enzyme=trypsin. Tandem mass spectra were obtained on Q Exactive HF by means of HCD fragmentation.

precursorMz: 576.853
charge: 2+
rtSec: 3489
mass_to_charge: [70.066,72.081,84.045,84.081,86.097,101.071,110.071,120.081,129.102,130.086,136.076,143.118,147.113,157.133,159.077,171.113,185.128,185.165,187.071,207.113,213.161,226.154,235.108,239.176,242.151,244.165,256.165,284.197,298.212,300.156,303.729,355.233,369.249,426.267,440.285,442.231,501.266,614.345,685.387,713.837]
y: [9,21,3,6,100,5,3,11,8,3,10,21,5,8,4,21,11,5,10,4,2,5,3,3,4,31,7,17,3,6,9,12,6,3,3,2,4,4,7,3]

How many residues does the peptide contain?
Its length is 12 residues.

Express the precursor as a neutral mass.
Neutral mass: 1151.691 Da; formula: (m/z − 1.00728) × 2.

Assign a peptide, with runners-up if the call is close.
AVIAIALAADPK, probability 99%

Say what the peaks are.
Imm-P: 70.066
Imm-V: 72.081
Imm-K-NH3: 84.081
Imm-L/I: 86.097
y1-H2O: 129.102
y1-NH3: 130.086
a2: 143.118
y1: 147.113
int(IA-CO): 157.133
int(AD-CO): 159.077
b2: 171.113
int(IA): 185.128
int(VI-CO): 185.165
int(AD): 187.071
int(VI): 213.161
y2-H2O: 226.154
y2: 244.165
int(AIA): 256.165
b3: 284.197
int(IAI): 298.212
b4: 355.233
int(IAIA): 369.249
y5: 501.266
y6: 614.345
y7: 685.387

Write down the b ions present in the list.
b2, b3 and b4.

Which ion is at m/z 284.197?
mz=284.197; ion=b3; description=the first 3 residues (AVI), charge 1+

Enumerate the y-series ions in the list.
y1, y2, y5, y6 and y7.